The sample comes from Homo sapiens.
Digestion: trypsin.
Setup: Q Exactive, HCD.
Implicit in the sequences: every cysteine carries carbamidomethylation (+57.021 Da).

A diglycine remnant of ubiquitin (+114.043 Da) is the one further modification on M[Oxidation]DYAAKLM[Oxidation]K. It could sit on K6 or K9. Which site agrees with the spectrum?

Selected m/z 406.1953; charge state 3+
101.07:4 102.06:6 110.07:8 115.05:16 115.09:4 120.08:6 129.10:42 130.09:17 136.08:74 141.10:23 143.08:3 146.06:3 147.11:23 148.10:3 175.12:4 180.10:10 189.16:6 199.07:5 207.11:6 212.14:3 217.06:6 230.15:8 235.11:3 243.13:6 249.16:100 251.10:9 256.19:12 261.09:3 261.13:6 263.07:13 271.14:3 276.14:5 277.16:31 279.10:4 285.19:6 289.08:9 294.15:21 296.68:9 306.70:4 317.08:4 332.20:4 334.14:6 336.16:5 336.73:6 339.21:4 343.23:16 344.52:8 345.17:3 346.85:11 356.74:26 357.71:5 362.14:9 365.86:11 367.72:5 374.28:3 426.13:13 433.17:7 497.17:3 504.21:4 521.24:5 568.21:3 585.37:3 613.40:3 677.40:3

The location is K6: M[Oxidation]DYAAK[GG]LM[Oxidation]K. y1 at 147.11 and y2 at 294.15 will fit K6 but will not fit K9.

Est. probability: 99%
Annotation: 147.11 (y1) | 294.15 (y2) | 263.07 (b2) | 426.13 (b3) | 497.17 (b4) | 568.21 (b5) | 129.10 (y1-H2O) | 130.09 (y1-NH3) | 230.15 (y2-CH4SO) | 276.14 (y2-H2O) | 343.23 (y3-CH4SO) | 585.37 (y4-CH4SO) | 199.07 (b2-CH4SO) | 362.14 (b3-CH4SO) | 433.17 (b4-CH4SO) | 504.21 (b5-CH4SO) | 136.08 (imm. Y)